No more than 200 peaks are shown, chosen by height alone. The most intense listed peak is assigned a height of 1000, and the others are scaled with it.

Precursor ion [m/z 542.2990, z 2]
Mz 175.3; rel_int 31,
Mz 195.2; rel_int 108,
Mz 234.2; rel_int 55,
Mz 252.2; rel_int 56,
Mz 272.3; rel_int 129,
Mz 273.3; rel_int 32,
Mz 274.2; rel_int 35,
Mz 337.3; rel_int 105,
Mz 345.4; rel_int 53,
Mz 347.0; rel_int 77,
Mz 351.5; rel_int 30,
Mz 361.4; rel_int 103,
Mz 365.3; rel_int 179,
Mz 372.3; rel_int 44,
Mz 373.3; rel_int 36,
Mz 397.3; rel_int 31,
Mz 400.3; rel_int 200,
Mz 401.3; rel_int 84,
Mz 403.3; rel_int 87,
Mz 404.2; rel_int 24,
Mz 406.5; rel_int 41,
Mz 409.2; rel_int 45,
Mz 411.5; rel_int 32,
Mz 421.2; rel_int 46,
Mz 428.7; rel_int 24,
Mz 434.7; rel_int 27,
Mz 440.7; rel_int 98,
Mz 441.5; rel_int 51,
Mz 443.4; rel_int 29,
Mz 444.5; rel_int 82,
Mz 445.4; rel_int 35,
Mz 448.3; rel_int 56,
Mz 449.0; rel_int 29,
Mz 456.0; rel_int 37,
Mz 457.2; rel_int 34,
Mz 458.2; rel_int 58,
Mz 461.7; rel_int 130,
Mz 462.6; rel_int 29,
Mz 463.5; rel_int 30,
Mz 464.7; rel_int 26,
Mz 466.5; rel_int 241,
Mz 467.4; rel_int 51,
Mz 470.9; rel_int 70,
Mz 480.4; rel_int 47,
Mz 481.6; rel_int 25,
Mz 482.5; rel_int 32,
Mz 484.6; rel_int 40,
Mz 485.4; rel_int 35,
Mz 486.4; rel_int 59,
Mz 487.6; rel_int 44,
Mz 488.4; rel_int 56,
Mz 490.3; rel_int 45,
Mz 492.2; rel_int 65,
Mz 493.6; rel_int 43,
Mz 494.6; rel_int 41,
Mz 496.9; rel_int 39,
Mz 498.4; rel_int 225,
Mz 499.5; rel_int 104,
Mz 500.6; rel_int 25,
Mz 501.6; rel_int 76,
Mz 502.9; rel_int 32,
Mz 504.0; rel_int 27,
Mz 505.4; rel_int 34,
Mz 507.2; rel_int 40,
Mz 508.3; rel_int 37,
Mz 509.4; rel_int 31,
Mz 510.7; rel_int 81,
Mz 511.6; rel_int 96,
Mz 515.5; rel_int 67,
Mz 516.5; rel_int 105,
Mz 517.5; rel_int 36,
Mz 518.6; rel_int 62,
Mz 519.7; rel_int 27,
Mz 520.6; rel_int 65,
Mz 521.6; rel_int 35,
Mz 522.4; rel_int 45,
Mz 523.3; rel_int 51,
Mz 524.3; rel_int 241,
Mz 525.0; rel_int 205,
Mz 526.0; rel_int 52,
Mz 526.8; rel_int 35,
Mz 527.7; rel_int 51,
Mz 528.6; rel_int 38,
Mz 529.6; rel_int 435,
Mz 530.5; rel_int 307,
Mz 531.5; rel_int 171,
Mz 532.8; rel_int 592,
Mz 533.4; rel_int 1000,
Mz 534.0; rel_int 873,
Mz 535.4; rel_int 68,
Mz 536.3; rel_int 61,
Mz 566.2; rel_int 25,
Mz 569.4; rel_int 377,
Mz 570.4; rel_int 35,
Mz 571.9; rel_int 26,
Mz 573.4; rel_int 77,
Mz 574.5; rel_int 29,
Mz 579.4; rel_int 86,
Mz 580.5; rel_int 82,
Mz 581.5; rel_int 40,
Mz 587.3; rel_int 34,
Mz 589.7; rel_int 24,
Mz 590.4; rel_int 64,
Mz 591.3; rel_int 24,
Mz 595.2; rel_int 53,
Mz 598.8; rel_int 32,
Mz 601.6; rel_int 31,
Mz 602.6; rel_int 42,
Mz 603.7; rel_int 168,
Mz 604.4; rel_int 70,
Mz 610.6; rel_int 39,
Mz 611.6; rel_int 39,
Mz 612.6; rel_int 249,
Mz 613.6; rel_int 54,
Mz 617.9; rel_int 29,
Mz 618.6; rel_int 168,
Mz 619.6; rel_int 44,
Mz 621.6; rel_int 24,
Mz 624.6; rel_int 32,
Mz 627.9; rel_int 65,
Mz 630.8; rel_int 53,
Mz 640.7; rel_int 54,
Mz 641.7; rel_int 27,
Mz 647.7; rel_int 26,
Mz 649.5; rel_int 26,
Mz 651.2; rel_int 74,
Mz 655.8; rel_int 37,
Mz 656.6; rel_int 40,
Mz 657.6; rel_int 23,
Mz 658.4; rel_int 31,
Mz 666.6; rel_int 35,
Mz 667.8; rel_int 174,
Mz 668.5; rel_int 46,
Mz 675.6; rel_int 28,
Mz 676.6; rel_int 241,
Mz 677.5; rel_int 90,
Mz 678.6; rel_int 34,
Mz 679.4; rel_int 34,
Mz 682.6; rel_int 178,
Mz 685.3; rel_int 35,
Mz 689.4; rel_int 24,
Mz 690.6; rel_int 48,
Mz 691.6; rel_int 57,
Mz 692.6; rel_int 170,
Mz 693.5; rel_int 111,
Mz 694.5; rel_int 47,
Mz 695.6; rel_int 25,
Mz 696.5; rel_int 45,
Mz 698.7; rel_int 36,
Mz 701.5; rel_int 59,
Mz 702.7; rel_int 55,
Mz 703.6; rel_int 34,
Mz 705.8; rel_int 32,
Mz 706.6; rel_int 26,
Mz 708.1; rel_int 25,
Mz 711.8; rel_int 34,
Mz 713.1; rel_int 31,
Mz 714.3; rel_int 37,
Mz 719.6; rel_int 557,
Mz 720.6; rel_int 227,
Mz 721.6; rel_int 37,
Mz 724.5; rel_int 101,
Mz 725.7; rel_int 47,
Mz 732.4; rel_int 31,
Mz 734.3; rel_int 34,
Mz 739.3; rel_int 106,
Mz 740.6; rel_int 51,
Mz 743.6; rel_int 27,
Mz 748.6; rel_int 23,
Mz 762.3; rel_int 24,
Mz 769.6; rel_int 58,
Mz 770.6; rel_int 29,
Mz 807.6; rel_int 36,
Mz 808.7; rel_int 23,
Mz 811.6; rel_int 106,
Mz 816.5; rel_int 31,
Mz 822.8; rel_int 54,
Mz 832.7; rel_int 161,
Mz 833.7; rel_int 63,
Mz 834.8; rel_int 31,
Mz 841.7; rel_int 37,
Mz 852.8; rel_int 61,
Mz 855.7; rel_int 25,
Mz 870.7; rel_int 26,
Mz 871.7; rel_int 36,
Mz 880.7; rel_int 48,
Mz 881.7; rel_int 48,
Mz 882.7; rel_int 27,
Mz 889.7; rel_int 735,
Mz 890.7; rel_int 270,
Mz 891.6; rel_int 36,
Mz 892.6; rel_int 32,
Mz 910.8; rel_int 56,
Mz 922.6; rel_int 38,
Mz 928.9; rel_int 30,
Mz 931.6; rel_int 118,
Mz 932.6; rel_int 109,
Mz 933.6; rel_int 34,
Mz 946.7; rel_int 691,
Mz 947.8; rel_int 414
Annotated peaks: y1 at 175.3, y3 at 345.4, y4 at 444.5, y5 at 531.5, y6 at 618.6, y7 at 719.6, y8 at 832.7, y9 at 889.7, y10 at 946.7, b2 at 195.2, b4 at 365.3, b5 at 466.5, a4 at 337.3, precursor-H2O^2+ at 533.4, b5 13C at 467.4, y6 13C at 619.6, y7 13C at 720.6, y8 13C at 833.7, y9 13C at 890.7, y10 13C at 947.8
Ranked matches:
1. HGGLTSSVLGR - very strong
Modifications: none | Theoretical neutral mass: 1082.5833 Da | Error: +0.2 ppm | Backbone bonds with an ion: 9 of 10 | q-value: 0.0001

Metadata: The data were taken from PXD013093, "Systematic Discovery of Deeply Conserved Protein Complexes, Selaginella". The origin of the sample is Selaginella moellendorffii. Sample conditions: run type: fraction series; material: green tissue; extract: native protein extract, size exclusion chromatography; fraction: SEC fraction 20. Enzymatic digestion was performed using trypsin. Which instrument? Orbitrap Fusion Lumos. The fragment scans are low resolution (about ±0.5 m/z).